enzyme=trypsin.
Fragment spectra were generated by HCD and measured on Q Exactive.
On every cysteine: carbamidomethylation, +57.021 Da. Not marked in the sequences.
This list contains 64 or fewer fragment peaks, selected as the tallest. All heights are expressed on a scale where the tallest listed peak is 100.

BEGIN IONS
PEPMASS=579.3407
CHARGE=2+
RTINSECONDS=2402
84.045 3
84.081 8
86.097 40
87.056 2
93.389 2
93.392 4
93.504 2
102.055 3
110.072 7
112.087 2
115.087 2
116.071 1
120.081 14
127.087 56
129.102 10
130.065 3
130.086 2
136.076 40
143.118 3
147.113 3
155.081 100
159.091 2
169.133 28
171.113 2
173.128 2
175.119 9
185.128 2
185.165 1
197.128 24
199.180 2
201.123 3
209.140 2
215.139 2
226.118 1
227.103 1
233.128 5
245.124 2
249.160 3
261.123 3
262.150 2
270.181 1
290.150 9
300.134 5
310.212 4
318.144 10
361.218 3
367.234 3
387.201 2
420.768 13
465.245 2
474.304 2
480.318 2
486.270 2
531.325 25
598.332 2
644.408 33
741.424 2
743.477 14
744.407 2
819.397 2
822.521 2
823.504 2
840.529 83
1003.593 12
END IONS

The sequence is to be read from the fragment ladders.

Precursor m/z 579.3407 at 2+ works out to 1156.667 Da neutral mass.

From the C-terminus, the y series, with water plus one proton (19.018) as its origin:
y1 175.119: +156.101 = R
y2 262.150: +87.031 = S
y3 361.218: +99.068 = V
y4 474.304: +113.086 = L/I
y5 531.325: +57.021 = G
y6 644.408: +113.083 = L/I
y7 743.477: +99.069 = V
y8 840.529: +97.052 = P
y9 1003.593: +163.064 = Y
The whole peptide (MH+) lies 154.08 above the last y ion, matching a gap (could be G + P, in either order)

The b series is read from the N-terminus and starts from a proton (1.007):
b2 155.081: +154.074 = a gap (could be G + P, in either order)
b3 318.144: +163.063 = Y

Putting the steps together: <154.074>YPVLGLVSR. This is not a full sequence. Leu and Ile weigh the same, so both are written L.

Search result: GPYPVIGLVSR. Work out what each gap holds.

Gap 154.074 -> GP (154.074)
The peptide's calculated mass is 1156.660 Da.

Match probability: 0.99
Peak labels:
L/I immonium	86.097
R-NH3 immonium	112.087
a_2	127.087
Y immonium	136.076
internal-IG-CO	143.118
b_2	155.081
internal-PV-CO	169.133
internal-IG	171.113
y_1	175.119
internal-PV	197.128
internal-PY-CO	233.128
y_2-NH3	245.124
internal-PY	261.123
y_2	262.150
internal-VIG	270.181
a_3	290.150
b_3-H2O	300.134
internal-PVI	310.212
b_3	318.144
y_3	361.218
internal-PVIG	367.234
y_8^2	420.768
y_4	474.304
internal-PVIGL	480.318
y_5	531.325
y_6	644.408
y_7	743.477
y_8-H2O	822.521
y_8-NH3	823.504
y_8	840.529
y_9	1003.593